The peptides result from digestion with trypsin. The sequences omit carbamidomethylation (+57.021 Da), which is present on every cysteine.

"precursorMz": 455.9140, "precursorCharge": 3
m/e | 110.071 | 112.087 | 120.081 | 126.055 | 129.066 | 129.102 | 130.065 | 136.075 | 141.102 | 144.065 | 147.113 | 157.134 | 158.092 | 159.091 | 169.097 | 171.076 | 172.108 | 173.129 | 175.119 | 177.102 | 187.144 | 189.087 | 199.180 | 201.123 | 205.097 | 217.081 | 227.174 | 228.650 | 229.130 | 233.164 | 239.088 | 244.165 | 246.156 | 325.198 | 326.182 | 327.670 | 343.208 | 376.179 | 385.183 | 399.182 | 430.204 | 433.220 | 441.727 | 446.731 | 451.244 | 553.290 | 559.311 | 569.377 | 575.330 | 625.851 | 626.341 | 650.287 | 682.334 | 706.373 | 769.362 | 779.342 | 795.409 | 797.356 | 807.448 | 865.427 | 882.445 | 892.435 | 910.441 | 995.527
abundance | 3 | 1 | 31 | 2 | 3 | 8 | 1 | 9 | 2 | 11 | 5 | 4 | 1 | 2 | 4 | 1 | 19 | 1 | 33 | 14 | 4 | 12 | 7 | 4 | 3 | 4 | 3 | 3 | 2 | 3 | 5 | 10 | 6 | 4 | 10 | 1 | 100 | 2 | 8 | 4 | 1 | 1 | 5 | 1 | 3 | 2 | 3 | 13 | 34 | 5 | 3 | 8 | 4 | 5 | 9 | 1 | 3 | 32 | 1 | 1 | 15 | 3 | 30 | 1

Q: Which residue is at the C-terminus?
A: R, that is, arginine.

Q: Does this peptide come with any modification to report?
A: No, none.

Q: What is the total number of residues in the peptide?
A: Residue count: 12.

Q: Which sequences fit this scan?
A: DTGRYGFLLPAR - 99%

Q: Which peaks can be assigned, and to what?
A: 112.087 = R-NH3 immonium; 120.081 = F immonium; 136.075 = Y immonium; 141.102 = int. PA-CO; 158.092 = y(1)-NH3+; 169.097 = int. PA; 172.108 = y(3)++; 175.119 = y(1)+; 177.102 = int. GF-CO; 189.087 = a(2)+; 199.180 = int. LL-CO; 205.097 = int. GF; 217.081 = b(2)+; 227.174 = int. LL; 228.650 = y(4)++; 229.130 = y(2)-NH3+; 246.156 = y(2)+; 325.198 = y(3)-H2O+; 326.182 = y(3)-NH3+; 343.208 = y(3)+; 399.182 = b(7)++; 430.204 = b(4)+; 569.377 = y(5)+; 575.330 = y(10)++; 625.851 = y(11)++; 650.287 = b(6)+; 769.362 = a(7)+; 779.342 = b(7)-H2O+; 797.356 = b(7)+; 882.445 = a(8)+; 892.435 = b(8)-H2O+; 910.441 = b(8)+

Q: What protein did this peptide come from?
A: Carboxypeptidase A2 (CPA2, P48052, Homo sapiens), residues 383 to 394.